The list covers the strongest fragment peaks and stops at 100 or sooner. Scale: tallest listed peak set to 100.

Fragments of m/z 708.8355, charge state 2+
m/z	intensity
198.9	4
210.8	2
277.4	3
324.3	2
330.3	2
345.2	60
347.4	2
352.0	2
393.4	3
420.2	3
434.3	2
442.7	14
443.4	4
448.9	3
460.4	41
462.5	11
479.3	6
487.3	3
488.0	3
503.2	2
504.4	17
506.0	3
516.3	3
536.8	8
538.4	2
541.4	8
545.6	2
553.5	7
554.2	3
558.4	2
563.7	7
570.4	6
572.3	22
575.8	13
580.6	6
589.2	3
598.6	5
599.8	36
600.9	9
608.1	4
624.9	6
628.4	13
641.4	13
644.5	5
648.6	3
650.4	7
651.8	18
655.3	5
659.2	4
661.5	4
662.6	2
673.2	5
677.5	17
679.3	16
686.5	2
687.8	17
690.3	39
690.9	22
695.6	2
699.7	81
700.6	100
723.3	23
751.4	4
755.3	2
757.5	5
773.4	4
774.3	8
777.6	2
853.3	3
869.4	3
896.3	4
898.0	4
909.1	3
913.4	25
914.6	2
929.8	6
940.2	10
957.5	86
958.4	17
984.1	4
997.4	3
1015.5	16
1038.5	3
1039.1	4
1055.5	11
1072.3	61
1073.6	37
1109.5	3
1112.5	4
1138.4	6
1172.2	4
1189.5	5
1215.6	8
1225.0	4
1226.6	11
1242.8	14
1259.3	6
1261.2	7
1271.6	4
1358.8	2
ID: RAFEHNSDDAVR [secure]
Modified residues: none
Formula: C58H89N21O21
Calculated mass: 1415.6542 Da
Precursor mass error: +1.6 ppm
Share of listed intensity explained: 40%
Protein's organism: Serendipita vermifera
Order not fixed by the main ion series: R1-A2, F3-E4, S7-D8
Matched peaks: b(8) 957.5 | p-H2O++ 699.7 | b(9) 1072.3 | y(3) 345.2 | y(4) 460.4 | y(8) 913.4 | b(10)++ 572.3 | b(8) 13C 958.4 | b(4) 504.4 | b(11) 1242.8 | b(5) 641.4 | b(9)-NH3 1055.5 | y(10) 1189.5 | b(4)-NH3 487.3 | b(6) 755.3 | a(3) 347.4 | y(8) 13C 914.6 | y(5)-NH3 558.4

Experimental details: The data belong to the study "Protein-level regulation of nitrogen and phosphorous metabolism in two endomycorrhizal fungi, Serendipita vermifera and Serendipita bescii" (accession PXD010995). The specimen is from Serendipita vermifera MAFF 305830. Sample details: method: 2D LC-MS/MS, LTQ Orbitrap. Digestion of the proteins employed trypsin. Fragment m/z values are accurate only to about 0.5.